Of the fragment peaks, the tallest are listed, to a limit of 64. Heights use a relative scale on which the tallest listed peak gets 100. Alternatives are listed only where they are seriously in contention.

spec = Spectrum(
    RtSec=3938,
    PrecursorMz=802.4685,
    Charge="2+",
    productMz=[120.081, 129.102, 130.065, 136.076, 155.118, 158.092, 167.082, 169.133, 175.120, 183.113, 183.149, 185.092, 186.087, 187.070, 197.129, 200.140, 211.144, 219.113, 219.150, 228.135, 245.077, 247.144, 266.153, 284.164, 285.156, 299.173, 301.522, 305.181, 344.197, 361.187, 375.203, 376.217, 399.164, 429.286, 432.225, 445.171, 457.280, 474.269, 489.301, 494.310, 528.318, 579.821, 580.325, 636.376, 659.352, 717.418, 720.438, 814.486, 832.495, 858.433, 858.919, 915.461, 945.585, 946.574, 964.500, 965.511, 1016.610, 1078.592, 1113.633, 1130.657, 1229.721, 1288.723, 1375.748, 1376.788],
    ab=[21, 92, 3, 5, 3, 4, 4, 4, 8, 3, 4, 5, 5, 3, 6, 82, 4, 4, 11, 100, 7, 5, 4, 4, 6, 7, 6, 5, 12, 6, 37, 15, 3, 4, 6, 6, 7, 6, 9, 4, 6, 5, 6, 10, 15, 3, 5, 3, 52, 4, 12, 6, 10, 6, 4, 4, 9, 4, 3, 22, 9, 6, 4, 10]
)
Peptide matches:
1. [+57.0215]-VAFVNALPVFIAGTK (prob. 75%)
Measured neutral mass: 1602.922 Da
Ion assignments: immonium F (120.081), a1 (129.102), int NA-CO (158.092), int PV-CO (169.133), int LP-CO (183.149), int NA (186.087), int PV (197.129), a2 (200.140), int LP (211.144), int AF (219.113), int FV-CO (219.150), b2 (228.135), int FV (247.144), int VNA (285.156), int NAL (299.173), y3 (305.181), int PVF (344.197), int FVN (361.187), b3 (375.203), y4 (376.217), int AFVN (432.225), int LPVF (457.280), b4 (474.269), y5 (489.301), int PVFIA (528.318), y6 (636.376), b6 (659.352), y7-H2O (717.418), y8-H2O (814.486), y8 (832.495), y9 (945.585), y10 (1016.610), y11-NH3 (1113.633), y11 (1130.657), y12 (1229.721), y13 (1376.788)

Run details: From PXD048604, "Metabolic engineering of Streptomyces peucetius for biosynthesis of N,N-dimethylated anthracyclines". Origin (species): Streptomyces peucetius subsp. caesius. The peptides result from digestion with trypsin. Which instrument and fragmentation? Q Exactive HF and HCD.